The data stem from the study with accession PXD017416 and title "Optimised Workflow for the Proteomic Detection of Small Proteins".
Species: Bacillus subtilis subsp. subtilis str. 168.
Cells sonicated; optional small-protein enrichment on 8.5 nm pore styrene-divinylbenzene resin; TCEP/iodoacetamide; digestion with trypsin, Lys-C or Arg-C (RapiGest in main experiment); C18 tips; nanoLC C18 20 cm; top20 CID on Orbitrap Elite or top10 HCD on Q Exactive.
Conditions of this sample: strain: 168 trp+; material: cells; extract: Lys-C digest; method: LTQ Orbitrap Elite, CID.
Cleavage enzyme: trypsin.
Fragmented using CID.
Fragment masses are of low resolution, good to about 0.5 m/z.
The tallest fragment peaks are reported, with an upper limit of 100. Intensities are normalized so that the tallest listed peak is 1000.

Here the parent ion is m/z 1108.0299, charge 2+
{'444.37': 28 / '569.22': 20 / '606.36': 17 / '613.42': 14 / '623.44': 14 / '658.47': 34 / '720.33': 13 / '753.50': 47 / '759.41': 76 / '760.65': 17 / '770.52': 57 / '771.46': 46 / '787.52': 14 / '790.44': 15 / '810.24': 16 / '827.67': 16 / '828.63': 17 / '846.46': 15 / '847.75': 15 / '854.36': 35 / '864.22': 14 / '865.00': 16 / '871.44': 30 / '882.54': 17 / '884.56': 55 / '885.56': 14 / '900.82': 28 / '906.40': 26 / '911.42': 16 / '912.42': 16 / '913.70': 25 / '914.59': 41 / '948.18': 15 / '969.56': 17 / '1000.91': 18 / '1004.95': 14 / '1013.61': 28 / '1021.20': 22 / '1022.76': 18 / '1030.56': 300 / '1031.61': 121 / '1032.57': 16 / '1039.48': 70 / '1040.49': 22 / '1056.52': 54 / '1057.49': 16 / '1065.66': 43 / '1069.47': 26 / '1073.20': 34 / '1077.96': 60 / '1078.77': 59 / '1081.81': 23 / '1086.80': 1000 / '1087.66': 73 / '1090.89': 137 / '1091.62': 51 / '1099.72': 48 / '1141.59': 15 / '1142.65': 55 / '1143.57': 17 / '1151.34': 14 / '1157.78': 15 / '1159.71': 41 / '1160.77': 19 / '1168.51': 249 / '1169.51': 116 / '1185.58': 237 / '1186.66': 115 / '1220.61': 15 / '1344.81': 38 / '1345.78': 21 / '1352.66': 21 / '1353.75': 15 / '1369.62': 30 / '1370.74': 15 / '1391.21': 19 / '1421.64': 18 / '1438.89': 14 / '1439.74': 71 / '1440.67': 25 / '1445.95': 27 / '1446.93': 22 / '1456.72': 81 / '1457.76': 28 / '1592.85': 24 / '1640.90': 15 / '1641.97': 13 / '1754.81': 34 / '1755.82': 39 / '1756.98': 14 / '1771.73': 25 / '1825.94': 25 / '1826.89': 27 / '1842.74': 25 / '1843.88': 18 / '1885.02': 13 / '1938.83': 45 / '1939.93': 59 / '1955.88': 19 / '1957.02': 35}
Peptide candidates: {"(+43.01)-MREYFTGQEPSSPSMALLK": "90%"}
PTMs: carbamylation on the N-terminus
Formula: C96H151N25O31S2
Matched intensity: 50%
Taxon: Bacillus subtilis
Order taken from the database: R2-Y4, G7-Q8, P10-S11, P13-M15, L18-K19
Fragment assignments:
y(4): 444.37
y(7): 759.41
y(10): 1030.56
y(11): 1159.71
y(13): 1344.81
y(15): 1592.85
y(18)(2+): 1021.20
b(5): 770.52
b(6): 871.44
b(8): 1056.52
b(9): 1185.58
b(11): 1369.62
b(12): 1456.72
b(15): 1771.73
b(16): 1842.74
b(17): 1955.88
y(10)-NH3: 1013.61
y(11)-NH3: 1142.65
b(5)-NH3: 753.50
b(6)-NH3: 854.36
b(8)-NH3: 1039.48
b(9)-NH3: 1168.51
b(11)-NH3: 1352.66
b(12)-NH3: 1439.74
b(15)-NH3: 1754.81
b(16)-NH3: 1825.94
b(17)-NH3: 1938.83
y(10)+i: 1031.61
b(8)-NH3+i: 1040.49
b(8)+i: 1057.49
y(11)-NH3+i: 1143.57
y(11)+i: 1160.77
b(9)-NH3+i: 1169.51
b(9)+i: 1186.66
y(13)+i: 1345.78
b(11)-NH3+i: 1353.75
b(11)+i: 1370.74
b(12)-NH3+i: 1440.67
b(12)+i: 1457.76
b(15)-NH3+i: 1755.82
b(16)-NH3+i: 1826.89
b(16)+i: 1843.88
b(17)-NH3+i: 1939.93